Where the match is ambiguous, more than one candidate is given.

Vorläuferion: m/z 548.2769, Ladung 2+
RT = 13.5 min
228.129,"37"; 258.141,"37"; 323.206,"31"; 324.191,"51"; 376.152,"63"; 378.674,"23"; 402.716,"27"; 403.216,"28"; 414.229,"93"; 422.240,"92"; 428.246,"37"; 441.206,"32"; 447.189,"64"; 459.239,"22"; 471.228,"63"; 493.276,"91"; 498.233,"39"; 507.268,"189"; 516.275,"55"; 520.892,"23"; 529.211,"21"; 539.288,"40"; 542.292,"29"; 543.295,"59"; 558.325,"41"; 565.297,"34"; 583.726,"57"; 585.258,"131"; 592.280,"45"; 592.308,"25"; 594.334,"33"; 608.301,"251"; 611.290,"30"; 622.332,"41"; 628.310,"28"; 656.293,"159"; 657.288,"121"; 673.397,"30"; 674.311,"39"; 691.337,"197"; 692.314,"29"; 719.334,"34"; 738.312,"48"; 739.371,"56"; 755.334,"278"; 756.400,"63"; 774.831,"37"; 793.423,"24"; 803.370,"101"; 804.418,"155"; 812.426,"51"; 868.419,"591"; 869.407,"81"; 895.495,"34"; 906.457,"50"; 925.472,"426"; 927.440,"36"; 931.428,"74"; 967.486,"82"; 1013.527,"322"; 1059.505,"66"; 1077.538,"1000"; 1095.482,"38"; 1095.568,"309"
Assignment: QVLM[Oxidation]DAFQK (confidence 0.99)
Elemental formula: C48H78N12O15S | Mass error: -3.5 ppm | Protein: Uncharacterized protein (Amuc_1473, B2UL22) | Residues: 249-257 | Protein's organism: Akkermansia muciniphila | Observed mass: 1094.539 Da | Order not fixed by the main ion series: F7-K9
Assigned peaks:
y7+	868.419
y6+	755.334
y5+	608.301
y6-CH4SO+	691.337
y7-CH4SO+	804.418
b6-NH3+	657.288
b7-H2O+	803.370
y3+	422.240
y4+	493.276
y8+	967.486
b8-H2O+	931.428
internal-LM[Oxidation]DA	447.189
b4-NH3+	471.228
internal-LM[Oxidation]D	376.152
parent-CH4SO++	516.275
b3-NH3+	324.191
y6-NH3+	738.312
b6+	674.311
y2-NH3+	258.141
b3-H2O+	323.206

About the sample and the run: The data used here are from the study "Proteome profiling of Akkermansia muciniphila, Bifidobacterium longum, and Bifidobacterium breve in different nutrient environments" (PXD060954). The biological source of the sample is Akkermansia muciniphila ATCC BAA-835. The sample: strain: ATCC BAA-835; treatment: monoculture; medium: BHI base medium; material: cell pellet; time: 24 h. Proteins were digested with trypsin. Acquisition instrument: timsTOF Pro.